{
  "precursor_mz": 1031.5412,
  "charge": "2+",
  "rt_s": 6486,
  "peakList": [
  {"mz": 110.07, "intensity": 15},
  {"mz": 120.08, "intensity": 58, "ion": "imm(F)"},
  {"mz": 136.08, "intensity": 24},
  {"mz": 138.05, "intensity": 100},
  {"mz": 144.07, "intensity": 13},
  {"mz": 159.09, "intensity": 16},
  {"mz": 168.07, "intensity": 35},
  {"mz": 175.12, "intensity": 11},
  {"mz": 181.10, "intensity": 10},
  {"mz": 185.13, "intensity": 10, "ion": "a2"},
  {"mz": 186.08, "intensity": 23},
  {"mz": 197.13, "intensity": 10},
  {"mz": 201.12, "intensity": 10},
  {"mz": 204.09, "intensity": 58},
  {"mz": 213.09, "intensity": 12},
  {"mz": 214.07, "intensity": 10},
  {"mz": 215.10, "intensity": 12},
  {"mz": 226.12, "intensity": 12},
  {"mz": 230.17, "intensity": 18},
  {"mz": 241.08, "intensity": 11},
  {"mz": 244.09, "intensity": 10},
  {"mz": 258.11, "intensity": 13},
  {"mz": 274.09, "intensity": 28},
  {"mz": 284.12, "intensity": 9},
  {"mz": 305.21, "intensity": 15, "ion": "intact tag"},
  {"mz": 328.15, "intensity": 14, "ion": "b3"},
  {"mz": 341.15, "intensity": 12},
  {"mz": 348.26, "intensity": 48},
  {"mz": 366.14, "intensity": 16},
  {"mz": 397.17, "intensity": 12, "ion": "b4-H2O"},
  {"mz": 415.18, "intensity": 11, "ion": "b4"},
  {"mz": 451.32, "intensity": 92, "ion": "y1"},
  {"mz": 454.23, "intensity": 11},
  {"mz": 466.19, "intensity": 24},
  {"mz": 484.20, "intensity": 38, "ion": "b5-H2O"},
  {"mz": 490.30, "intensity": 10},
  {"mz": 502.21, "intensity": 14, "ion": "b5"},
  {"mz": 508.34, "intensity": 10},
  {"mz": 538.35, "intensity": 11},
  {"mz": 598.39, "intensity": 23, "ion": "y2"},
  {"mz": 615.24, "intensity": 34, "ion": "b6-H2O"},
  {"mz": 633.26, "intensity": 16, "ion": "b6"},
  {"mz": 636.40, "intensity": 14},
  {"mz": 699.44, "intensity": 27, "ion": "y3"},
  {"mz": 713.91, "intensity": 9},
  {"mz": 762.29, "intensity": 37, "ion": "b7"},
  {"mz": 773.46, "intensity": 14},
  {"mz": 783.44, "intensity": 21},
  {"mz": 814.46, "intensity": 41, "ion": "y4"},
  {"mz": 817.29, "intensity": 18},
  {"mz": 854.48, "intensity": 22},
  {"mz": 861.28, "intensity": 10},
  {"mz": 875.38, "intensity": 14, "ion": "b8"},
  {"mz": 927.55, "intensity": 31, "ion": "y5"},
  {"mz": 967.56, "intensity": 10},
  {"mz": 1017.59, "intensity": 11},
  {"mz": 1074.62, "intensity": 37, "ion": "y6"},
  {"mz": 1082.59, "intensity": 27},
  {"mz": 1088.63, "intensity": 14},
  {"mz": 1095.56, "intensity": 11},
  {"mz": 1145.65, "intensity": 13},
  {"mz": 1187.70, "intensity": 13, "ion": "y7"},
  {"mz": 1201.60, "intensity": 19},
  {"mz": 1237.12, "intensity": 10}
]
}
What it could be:
  [Acetyl]-AVDSSMELLFLDTFK[TMTpro], probability 99%
Molecular formula: C88[13C]7H149N17[15N]2O29S
Calculated monoisotopic mass: 2061.0665 Da
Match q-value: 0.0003
Measured neutral mass: 2061.068 Da
Residues whose order the peaks leave open: A1-D3

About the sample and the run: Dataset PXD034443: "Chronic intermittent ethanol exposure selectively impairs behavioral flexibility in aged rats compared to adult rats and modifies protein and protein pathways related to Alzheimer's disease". The biological source of the sample is Rattus norvegicus. Recorded for this sample: material: hippocampus; time: young adult (8 weeks old at start); tmt mix: ethanol gavage and water gavage rats; fraction: 24. The sample was digested using trypsin. The measurements were made on Q Exactive HF.